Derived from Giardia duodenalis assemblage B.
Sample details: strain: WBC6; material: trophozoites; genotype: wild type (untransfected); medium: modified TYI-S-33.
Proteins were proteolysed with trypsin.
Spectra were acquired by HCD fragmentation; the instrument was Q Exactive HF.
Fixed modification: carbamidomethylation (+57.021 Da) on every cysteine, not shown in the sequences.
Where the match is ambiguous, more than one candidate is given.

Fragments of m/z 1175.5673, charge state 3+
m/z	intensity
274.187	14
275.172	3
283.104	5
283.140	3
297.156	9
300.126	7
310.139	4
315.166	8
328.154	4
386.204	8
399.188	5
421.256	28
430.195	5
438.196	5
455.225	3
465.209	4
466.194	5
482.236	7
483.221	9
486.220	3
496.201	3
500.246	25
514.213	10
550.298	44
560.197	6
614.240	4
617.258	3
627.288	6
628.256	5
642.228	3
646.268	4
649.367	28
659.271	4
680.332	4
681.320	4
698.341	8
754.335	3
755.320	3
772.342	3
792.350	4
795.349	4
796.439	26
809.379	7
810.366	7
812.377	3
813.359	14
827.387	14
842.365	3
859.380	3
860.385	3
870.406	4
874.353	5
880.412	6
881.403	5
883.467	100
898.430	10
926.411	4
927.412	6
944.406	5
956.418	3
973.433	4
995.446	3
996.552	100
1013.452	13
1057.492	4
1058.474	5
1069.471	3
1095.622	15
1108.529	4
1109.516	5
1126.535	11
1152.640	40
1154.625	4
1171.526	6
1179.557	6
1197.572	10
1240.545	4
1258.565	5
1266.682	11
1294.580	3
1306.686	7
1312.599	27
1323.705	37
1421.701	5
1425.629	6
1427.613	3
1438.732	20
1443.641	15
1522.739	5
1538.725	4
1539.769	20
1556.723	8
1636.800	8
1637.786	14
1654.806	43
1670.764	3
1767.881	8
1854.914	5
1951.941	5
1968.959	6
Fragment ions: 274.187 = y2, 421.256 = y3, 550.298 = y4, 649.367 = y5, 796.439 = y6, 883.467 = y7, 996.552 = y8, 1095.622 = y9, 1152.640 = y10, 1266.682 = y11, 1323.705 = y12, 1438.732 = y13, 1539.769 = y14, 1654.806 = y15, 1767.881 = y16, 1854.914 = y17, 1968.959 = y18, 386.204 = b4, 500.246 = b5, 698.341 = b7, 827.387 = b8, 898.430 = b9, 1013.452 = b10, 1126.535 = b11, 1197.572 = b12, 1312.599 = b13, 1443.641 = b14, 1556.723 = b15, 1670.764 = b16, 1306.686 = y12-NH3, 1421.701 = y13-NH3, 1522.739 = y14-NH3, 1636.800 = y15-H2O, 1637.786 = y15-NH3, 1951.941 = y18-NH3, 482.236 = b5-H2O, 483.221 = b5-NH3, 680.332 = b7-H2O, 681.320 = b7-NH3, 809.379 = b8-H2O, 810.366 = b8-NH3, 880.412 = b9-H2O, 881.403 = b9-NH3, 995.446 = b10-H2O, 1108.529 = b11-H2O, 1109.516 = b11-NH3, 1179.557 = b12-H2O, 1294.580 = b13-H2O, 1425.629 = b14-H2O, 1538.725 = b15-H2O, 297.156 = INS-H2O internal, 315.166 = INS internal, 399.188 = PTEA internal, 430.195 = NSID internal, 514.213 = PTEAD internal
What it could be:
* SLGQNPTEADLADMINSIDTDGNGVISFVEFVR, probability 0.99
PTMs: none; Calculated monoisotopic mass: 3523.6777 Da; Precursor mass error: +0.7 ppm; Matched intensity: 82%; Bond coverage: 27 of 32; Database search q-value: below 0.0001; Protein match: Calmodulin/ calcium-binding protein/ EF-Hand superfamily protein (QR46_4440, A0A132NND3); Protein positions: 43-75; Neutral mass: 3523.680 Da